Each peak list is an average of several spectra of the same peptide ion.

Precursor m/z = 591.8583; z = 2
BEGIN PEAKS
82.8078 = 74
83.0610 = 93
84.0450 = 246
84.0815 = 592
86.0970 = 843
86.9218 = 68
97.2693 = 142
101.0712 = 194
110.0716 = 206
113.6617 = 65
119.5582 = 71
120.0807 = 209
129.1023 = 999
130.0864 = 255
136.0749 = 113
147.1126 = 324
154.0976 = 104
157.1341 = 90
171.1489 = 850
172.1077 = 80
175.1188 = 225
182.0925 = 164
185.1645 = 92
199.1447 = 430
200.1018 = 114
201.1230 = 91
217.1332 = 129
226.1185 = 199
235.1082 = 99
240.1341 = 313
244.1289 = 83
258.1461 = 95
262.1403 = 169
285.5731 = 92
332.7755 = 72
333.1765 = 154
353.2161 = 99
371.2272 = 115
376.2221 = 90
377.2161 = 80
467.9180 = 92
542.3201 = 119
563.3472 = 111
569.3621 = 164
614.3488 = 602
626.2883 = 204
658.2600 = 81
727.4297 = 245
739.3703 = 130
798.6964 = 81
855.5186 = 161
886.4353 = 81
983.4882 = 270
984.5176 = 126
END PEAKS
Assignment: VVEKLPAIADK 99%
Modified residues: none | Elemental formula: C54H95N13O16 | Share of listed intensity explained: 62% | Taxon: Escherichia coli | Order not shown by the fragments: P6-I8
Annotated peaks: 147.1126 (y1), 262.1403 (y2), 333.1765 (y3), 614.3488 (y6), 727.4297 (y7), 855.5186 (y8), 542.3201 (y10++), 199.1447 (b2), 569.3621 (b5), 129.1023 (y1-H2O), 130.0864 (y1-NH3), 244.1289 (y2-H2O), 171.1489 (a2), 240.1341 (internal EK-H2O), 258.1461 (internal EK), 353.2161 (internal PAIA), 371.2272 (internal EKL), 84.0450 (imm E-H2O), 84.0815 (imm K-NH3), 86.0970 (imm L/I)

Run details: The sample derives from Escherichia coli. Ions fragmented via HCD.